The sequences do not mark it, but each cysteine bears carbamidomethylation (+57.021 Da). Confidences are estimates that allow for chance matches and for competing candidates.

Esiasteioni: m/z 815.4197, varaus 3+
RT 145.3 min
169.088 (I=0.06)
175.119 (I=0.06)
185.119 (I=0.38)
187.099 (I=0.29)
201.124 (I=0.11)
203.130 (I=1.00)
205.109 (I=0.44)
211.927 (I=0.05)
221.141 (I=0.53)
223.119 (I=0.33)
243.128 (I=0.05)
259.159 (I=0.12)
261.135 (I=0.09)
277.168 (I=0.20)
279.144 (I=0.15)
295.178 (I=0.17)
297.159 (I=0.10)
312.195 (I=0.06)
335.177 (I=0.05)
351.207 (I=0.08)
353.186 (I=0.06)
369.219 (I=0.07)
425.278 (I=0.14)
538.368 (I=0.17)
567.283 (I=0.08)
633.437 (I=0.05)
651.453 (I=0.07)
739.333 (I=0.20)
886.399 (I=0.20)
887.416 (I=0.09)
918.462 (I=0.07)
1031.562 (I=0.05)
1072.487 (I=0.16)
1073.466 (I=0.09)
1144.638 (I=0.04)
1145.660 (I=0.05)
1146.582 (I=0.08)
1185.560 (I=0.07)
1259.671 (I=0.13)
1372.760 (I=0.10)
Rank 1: DIPNILDHDLIIWFGDMNFR
Posterior probability: 90%
Mods: none | Chemical formula: C113H166N28O31S | Monoisotopic mass: 2443.1995 Da | Precursor mass error: +15.5 ppm | Intensity explained: 20% | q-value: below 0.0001 | Precursor neutral mass: 2443.237 Da | Residues the ladder does not order: D1-H8, D9-L10, G15-D16, M17-F19
Peaks accounted for: {"175.119": "y1", "567.283": "y4", "739.333": "y6", "886.399": "y7", "1072.487": "y8", "1185.560": "y9", "918.462": "b8", "1146.582": "b10", "1259.671": "b11", "1372.760": "b12", "201.124": "a2"}

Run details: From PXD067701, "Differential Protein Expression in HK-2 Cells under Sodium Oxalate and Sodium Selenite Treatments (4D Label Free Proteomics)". Source species: Homo sapiens. Sample details: strain: HK-2; material: cells. The sample was digested using trypsin. The instrument in this experiment was Q Exactive; ions were fragmented by HCD.